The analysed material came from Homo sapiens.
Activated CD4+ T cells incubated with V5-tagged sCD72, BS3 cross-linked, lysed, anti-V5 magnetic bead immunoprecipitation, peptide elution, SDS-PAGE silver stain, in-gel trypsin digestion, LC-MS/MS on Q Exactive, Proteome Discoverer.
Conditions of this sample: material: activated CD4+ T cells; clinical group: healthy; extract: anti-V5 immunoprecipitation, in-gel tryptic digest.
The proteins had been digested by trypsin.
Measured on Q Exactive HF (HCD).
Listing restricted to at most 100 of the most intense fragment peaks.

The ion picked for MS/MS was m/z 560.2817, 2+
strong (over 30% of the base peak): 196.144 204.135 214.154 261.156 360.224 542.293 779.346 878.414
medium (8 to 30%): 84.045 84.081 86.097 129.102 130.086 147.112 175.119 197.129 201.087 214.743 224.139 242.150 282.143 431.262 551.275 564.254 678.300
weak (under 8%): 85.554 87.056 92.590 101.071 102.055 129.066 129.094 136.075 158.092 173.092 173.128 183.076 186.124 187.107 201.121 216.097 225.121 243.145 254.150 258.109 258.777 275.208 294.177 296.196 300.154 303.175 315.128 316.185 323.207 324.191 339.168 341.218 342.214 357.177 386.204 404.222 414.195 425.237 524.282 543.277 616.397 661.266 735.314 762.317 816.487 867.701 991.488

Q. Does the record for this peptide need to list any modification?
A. Yes. Reportable: carbamidomethylation on C6.

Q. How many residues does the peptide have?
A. Residue count: 9.

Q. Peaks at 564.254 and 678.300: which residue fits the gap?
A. Gap 114.046: asparagine (N), residue mass 114.043.

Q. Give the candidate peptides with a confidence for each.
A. QLVTNC[Carbamidomethyl]TQR, confident

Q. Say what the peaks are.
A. 84.05 imm(Q-NH3); 86.10 imm(L/I); 87.06 imm(N); 101.07 a1+; 158.09 y1-NH3+; 175.12 y1+; 214.15 a2+; 224.14 b2-H2O+; 225.12 b2-NH3+; 242.15 b2+; 303.18 y2+; 323.21 b3-H2O+; 324.19 b3-NH3+; 341.22 b3+; 404.22 y3+; 425.24 b4-NH3+; 551.28 precursor-H2O++; 564.25 y4+; 661.27 y5-NH3+; 678.30 y5+; 762.32 y6-NH3+; 779.35 y6+; 878.41 y7+; 991.49 y8+

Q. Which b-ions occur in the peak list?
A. b2 and b3.

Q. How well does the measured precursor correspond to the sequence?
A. The calculated m/z equals 560.2824; accordingly, the error equals -1.2 ppm.

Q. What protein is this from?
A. G protein-coupled receptor kinase 6 (GRK6, P43250), residues 124 to 132.